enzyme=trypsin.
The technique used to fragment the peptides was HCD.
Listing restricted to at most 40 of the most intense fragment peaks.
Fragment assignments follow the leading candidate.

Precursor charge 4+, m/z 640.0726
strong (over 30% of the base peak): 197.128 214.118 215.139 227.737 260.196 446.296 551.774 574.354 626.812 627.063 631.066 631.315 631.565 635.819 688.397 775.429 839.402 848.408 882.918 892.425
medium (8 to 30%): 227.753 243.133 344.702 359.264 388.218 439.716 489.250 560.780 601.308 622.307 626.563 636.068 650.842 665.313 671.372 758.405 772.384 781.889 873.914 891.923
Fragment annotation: 214.118 is VN internal | 215.139 is a2 | 243.133 is b2 | 260.196 is y2 | 344.702 is y6^2+ | 359.264 is y3 | 388.218 is y7^2+ | 446.296 is y4 | 489.250 is y9^2+ | 551.774 is b10-H2O^2+ | 560.780 is b10^2+ | 574.354 is y5 | 601.308 is b11-H2O^2+ | 635.819 is parent-NH3^4+ | 636.068 is parent-NH3^4+ isotope | 650.842 is b12-H2O^2+ | 671.372 is y6-NH3 | 688.397 is y6 | 758.405 is y7-NH3 | 772.384 is y21^3+ | 775.429 is y7 | 781.889 is b14-H2O^2+ | 839.402 is b15-H2O^2+ | 848.408 is b15^2+ | 882.918 is b16-H2O^2+ | 891.923 is b16^2+ | 892.425 is b16^2+ isotope
Interpretation: EIVNVGHSFHVVFDDSSNQSVLK
Confidence: very likely
Modifications: none; Molecular formula: C113H173N31O37; Explained intensity: 66%; Order not shown by the fragments: E1-I2, V3-H10, V11-D14, L22-K23